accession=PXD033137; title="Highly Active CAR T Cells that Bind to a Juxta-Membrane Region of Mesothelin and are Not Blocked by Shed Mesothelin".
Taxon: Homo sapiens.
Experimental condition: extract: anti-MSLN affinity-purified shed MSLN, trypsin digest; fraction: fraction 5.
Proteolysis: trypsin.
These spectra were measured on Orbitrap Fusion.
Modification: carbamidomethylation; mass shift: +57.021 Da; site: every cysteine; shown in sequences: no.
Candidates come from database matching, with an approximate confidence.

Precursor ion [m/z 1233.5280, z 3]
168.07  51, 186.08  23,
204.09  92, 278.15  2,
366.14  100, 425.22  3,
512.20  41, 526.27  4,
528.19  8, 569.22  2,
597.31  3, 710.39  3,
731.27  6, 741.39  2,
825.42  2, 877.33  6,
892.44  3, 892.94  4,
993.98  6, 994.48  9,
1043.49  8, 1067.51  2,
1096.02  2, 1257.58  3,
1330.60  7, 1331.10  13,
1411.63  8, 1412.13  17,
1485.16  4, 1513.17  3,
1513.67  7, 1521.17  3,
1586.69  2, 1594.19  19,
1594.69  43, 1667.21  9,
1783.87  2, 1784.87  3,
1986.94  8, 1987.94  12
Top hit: ALSQQNVSMDLATFMK with an N-glycan of about 1915 Da, composition not settled
ID confidence: probable
Observed mass: 3697.562 Da
Assignments: ox HexHexNAc (366.14); ox HexNAc (204.09); ox HexNAc-2H2O (168.07); ox HexHexNAcFuc (512.20); ox HexNAc-H2O (186.08); Y1 13C (1987.94); Y1^2 13C (994.48); Y1 (1986.94); ox Hex2HexNAc (528.19); y9 (1043.49); Y1^2 (993.98); Y0^2 13C (892.94); y4 (526.27); Y0 13C (1784.87); y5 (597.31); Y0^2 (892.44); Y4^2 (1257.58); y6 (710.39); y3 (425.22); Y0 (1783.87); y7 (825.42); b7 (741.39); y2 (278.15)